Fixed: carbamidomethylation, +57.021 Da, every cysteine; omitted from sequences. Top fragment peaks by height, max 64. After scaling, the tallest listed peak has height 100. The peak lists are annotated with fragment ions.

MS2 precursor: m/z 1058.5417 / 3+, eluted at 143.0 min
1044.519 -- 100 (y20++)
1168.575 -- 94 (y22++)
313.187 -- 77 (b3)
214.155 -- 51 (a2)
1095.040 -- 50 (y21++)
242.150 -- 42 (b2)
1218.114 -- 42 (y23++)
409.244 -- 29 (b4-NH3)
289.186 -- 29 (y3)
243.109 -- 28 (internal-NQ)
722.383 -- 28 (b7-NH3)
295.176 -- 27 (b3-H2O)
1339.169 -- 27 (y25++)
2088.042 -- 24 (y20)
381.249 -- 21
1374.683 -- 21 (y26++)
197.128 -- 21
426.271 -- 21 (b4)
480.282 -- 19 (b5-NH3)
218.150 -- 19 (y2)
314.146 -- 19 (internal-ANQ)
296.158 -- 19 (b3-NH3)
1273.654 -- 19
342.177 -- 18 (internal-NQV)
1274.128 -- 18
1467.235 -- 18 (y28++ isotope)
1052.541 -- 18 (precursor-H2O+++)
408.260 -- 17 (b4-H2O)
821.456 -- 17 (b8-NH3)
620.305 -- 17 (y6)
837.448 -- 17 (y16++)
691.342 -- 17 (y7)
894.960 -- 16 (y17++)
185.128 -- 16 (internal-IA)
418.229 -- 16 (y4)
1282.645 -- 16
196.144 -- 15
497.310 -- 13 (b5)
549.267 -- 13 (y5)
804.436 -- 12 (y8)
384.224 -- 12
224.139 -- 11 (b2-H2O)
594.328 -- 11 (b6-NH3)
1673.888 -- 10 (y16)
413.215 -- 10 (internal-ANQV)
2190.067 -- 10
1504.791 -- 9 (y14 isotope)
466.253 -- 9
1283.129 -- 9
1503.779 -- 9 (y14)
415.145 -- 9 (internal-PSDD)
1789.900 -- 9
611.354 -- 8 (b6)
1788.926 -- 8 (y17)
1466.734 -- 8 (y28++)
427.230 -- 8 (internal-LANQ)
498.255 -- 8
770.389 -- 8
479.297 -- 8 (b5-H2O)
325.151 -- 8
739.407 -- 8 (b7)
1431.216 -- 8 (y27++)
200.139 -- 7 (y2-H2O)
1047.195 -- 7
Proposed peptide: QIALANQVFTPSDDAVTEAREILAAMEAAK - almost certain, 99%
Modifications: none
Molecular formula: C137H225N37O47S
Monoisotopic mass: 3172.6074 Da
Backbone bonds with an ion: 19 of 29
Species: Ruegeria pomeroyi

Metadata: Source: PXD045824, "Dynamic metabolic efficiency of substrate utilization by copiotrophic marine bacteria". The study covers Alteromonas macleodii and Ruegeria pomeroyi DSS-3. Recorded for this sample: strain: DSS-3; material: cells; medium: acetate. Protein digestion was performed with trypsin. The peptides were measured on Orbitrap Fusion.